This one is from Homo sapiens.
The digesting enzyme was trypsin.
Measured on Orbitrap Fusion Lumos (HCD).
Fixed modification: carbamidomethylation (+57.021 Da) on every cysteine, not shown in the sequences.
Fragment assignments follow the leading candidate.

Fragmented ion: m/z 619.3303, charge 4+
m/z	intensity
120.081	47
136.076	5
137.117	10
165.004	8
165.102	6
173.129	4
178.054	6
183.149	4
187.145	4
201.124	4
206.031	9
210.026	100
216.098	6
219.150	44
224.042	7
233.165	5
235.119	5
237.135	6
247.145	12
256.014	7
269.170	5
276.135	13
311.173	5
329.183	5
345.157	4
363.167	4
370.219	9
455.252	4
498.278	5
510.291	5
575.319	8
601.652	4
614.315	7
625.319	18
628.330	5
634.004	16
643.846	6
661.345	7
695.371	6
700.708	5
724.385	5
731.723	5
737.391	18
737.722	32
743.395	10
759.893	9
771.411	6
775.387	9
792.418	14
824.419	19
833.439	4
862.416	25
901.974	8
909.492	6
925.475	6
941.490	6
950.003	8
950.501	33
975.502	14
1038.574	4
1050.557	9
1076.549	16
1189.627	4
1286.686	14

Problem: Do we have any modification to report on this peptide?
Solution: Yes, this peptide carries a heavy SILAC label on K10 and a heavy SILAC label on K21.

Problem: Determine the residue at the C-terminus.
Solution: K, that is, lysine.

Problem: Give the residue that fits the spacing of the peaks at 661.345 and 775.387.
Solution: The separation is 114.042, consistent with asparagine (N) at residue mass 114.043.

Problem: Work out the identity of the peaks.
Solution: y(2) at 269.170, y(3) at 370.219, y(4) at 498.278, y(5) at 661.345, y(6) at 775.387, y(7) at 862.416, y(8) at 975.502, y(9) at 1076.549, y(10) at 1189.627, y(11) at 1286.686, y(11)^2 at 643.846, y(14)^2 at 833.439, y(15)^2 at 901.974, y(15)^3 at 601.652, y(16)^2 at 950.501, y(16)^3 at 634.004, y(18)^2 at 1050.557, y(18)^3 at 700.708, y(19)^3 at 743.395, y(20)^3 at 792.418, b(2) at 247.145, b(5) at 575.319, y(1)-18 at 137.117, y(16)-18^2 at 941.490, a(2) at 219.150, internal SL-28 at 173.129, internal SL at 201.124, internal QS at 216.098, internal PH at 235.119, internal FQ at 276.135, internal QSL-18 at 311.173, internal QSL at 329.183, internal FQS-18 at 345.157, internal FQS at 363.167, internal PHENK(+8) at 614.315, imm F at 120.081, imm Y at 136.076

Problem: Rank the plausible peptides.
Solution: VFQSLPHENK(+8)PLTLSNYQTNK(+8)
ID confidence: confident

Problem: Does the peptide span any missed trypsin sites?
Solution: No missed cleavages.